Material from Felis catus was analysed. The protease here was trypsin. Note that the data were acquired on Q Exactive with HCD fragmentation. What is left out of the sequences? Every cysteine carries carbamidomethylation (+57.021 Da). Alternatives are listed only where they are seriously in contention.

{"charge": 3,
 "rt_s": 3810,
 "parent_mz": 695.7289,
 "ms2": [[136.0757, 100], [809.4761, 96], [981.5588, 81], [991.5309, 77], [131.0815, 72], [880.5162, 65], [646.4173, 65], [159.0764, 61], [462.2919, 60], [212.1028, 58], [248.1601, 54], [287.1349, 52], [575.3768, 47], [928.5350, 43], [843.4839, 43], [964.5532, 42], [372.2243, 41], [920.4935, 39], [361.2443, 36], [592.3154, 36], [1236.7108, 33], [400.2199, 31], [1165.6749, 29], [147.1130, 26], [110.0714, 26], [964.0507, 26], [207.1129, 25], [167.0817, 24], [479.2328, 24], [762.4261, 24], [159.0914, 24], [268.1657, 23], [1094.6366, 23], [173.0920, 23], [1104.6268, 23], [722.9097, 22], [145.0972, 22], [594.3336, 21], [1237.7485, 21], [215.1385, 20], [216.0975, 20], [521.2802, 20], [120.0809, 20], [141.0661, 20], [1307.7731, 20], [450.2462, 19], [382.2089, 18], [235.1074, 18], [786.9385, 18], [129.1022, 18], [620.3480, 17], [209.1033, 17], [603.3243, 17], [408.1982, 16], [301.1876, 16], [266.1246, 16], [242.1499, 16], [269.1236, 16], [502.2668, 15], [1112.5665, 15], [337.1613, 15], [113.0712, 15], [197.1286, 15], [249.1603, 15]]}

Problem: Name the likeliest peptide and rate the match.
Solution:
- ASAGILGAHAAAITAYALTLTK (99%)

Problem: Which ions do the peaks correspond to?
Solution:
- 110.0714: imm H
- 129.1022: y1-H2O
- 131.0815: a2
- 136.0757: imm Y
- 141.0661: b2-H2O
- 145.0972: int(TA-CO)
- 147.1130: y1
- 159.0764: b2
- 173.0920: int(TA)
- 197.1286: int(IT-H2O)
- 207.1129: int(AY-CO)
- 209.1033: int(AH)
- 212.1028: b3-H2O
- 215.1385: int(IT)
- 216.0975: int(SAG)
- 235.1074: int(AY)
- 242.1499: int(AGI)
- 248.1601: y2
- 266.1246: int(GAH)
- 269.1236: b4-H2O
- 287.1349: b4
- 337.1613: int(GAHA)
- 361.2443: y3
- 372.2243: a5
- 382.2089: b5-H2O
- 400.2199: b5
- 462.2919: y4
- 575.3768: y5
- 594.3336: b14-H2O(2+)
- 646.4173: y6
- 722.9097: y14(2+)
- 786.9385: y16(2+)
- 809.4761: y7
- 843.4839: y17(2+)
- 880.5162: y8
- 920.4935: b11
- 928.5350: y19(2+)
- 964.0507: y20(2+)
- 964.5532: y20(2+) isotope
- 981.5588: y9
- 991.5309: b12
- 1094.6366: y10
- 1104.6268: b13
- 1165.6749: y11
- 1236.7108: y12
- 1307.7731: y13